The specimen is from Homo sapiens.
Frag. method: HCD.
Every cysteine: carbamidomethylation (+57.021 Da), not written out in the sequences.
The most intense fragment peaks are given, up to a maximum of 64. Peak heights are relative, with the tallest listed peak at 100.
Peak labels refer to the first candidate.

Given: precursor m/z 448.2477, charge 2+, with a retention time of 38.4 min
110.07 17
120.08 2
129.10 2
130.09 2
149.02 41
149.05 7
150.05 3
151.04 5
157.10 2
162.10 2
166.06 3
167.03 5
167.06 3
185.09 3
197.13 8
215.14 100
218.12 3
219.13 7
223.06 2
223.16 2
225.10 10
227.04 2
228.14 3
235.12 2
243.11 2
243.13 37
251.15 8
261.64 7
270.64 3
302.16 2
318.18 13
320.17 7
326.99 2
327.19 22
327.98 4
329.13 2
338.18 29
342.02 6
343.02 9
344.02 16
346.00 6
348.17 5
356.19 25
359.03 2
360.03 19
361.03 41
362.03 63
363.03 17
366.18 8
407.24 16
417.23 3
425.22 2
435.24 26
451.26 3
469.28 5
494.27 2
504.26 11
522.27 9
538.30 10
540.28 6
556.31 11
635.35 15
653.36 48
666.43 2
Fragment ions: 219.13 y2 +SL | 356.19 y3 +H | 469.28 y4 +L | 556.31 y5 +S | 653.36 y6 +P | 327.19 y6^2 | 243.13 b2 +IE | 338.18 y3-H2O | 451.26 y4-H2O | 538.30 y5-H2O | 635.35 y6-H2O | 318.18 y6-H2O^2 | 215.14 a2 | 157.10 int PS-CO | 185.09 int PS | 223.16 int LH-CO | 225.10 int HS | 251.15 int LH | 425.22 int SLHS | 435.24 int PSLH | 522.27 int PSLHS | 110.07 immonium H
Ranked matches: {"IEPSLHSL": "99%"}
Mods: none; Molecular formula: C40H66N10O13; Monoisotopic mass: 894.4811 Da; Share of listed intensity explained: 53%; Neutral mass: 894.481 Da; Residues whose order the peaks leave open: I1-E2, S7-L8